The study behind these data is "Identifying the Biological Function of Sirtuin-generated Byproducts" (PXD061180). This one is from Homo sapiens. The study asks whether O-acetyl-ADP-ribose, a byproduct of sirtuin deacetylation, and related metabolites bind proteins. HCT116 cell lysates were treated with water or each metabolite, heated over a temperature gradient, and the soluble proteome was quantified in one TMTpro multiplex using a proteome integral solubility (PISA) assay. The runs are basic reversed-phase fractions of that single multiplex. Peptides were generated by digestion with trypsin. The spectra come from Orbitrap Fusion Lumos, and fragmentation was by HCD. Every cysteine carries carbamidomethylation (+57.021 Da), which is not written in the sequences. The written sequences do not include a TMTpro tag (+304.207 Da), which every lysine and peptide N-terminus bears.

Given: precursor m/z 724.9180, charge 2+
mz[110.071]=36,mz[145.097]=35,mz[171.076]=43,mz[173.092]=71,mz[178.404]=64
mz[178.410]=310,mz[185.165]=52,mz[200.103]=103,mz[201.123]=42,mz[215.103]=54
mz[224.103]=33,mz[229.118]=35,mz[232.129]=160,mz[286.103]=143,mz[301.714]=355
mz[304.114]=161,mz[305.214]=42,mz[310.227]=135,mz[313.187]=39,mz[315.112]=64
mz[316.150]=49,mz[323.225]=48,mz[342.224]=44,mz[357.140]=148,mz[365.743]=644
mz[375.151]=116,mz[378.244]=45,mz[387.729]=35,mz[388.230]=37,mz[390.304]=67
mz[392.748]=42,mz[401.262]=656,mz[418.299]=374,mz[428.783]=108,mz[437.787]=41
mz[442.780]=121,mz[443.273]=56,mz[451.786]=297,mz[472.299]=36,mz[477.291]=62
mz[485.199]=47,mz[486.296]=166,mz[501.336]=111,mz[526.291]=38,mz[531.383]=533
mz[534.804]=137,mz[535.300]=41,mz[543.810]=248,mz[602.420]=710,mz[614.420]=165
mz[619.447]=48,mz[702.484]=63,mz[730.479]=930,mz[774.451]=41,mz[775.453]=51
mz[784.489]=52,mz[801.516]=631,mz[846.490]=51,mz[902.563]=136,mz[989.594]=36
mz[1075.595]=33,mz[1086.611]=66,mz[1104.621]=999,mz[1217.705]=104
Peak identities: 232.129 is y2 +VN; 418.299 is b1 +I; 531.383 is b2 +L; 602.420 is b3 +A; 730.479 is b4 +Q; 801.516 is b5 +A; 902.563 is b6 +T; 989.594 is b7 +S; 1104.621 is b8 +D; 1217.705 is b9 +L; 215.103 is y2-NH3; 784.489 is b5-NH3; 1086.611 is b8-H2O; 390.304 is a1; 702.484 is a4; 145.097 is int AT-CO; 173.092 is int AT; 200.103 is int AQ; 201.123 is int DL-CO; 229.118 is int DL; 286.103 is int TSD-H2O; 304.114 is int TSD; 313.187 is int LAQ; 316.150 is int SDL; 375.151 is int ATSD; 305.214 is whole tag
Interpretation: ILAQATSDLVN, probability 99%
Modified residues: only the fixed ones | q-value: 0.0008 | Neutral mass: 1447.821 Da | Termini: one end was not made by the enzyme | Order not fixed by the main ion series: V10-N11